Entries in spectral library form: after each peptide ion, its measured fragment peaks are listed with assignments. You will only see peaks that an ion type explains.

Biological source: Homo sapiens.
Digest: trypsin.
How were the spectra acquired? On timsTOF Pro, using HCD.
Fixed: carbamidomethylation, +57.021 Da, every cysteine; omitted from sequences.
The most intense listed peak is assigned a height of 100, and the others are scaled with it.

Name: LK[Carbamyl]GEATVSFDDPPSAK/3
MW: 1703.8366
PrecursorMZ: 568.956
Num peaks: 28
120.081 44 F immonium
129.103 6 y1-H2O
258.109 3 internal-GEA
268.167 4 b2-NH3
282.145 2 internal-PPS
285.195 8 b2
305.186 3 y3
325.188 3 b3-NH3
350.139 4 internal-SFD
359.159 3 internal-GEAT
378.133 2 internal-FDD
384.225 3 y4-H2O
402.235 14 y4
406.220 3 b8-H2O++
429.214 3 internal-K[Carbamyl]GEA
454.236 3 b4-NH3
471.263 6 b4
480.258 3 b9-NH3++
481.272 9 y5-H2O
499.288 100 y5
525.270 3 b5-NH3
614.316 5 y6
625.335 9 b6-H2O
626.329 6 b6-NH3
729.337 10 y7
796.394 28 y15++
876.415 5 y8
963.451 9 y9
Probability: 0.90